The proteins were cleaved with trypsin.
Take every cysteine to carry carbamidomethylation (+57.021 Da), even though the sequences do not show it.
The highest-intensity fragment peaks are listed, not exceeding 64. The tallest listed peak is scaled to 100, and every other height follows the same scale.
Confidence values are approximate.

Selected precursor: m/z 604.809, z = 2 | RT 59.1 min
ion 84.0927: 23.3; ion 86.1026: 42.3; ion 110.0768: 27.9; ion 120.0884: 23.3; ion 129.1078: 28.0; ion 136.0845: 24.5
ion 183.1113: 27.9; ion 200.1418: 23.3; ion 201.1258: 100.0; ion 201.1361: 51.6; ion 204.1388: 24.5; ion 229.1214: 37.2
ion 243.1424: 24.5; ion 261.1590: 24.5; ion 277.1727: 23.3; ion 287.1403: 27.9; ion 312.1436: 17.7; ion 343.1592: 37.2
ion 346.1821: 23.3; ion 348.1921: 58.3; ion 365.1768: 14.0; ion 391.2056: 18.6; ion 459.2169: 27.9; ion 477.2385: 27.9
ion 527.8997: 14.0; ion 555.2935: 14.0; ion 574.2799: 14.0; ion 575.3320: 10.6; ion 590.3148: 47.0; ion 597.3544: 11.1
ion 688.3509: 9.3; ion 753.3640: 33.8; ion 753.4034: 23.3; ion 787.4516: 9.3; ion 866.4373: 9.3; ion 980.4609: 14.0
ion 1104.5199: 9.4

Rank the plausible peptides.
DLNLYLESGGK [0.99]

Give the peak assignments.
204.1388 y2
261.1590 y3
348.1921 y4
477.2385 y5
590.3148 y6
753.3640 y7
866.4373 y8
229.1214 b2
343.1592 b3
459.2169 y5-H2O
287.1403 y6-NH3^2
201.1258 a2
391.2056 internal-NLY

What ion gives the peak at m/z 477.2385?
Peak at m/z 477.2385, assigned y5: the last 5 residues (ESGGK), charge 1+.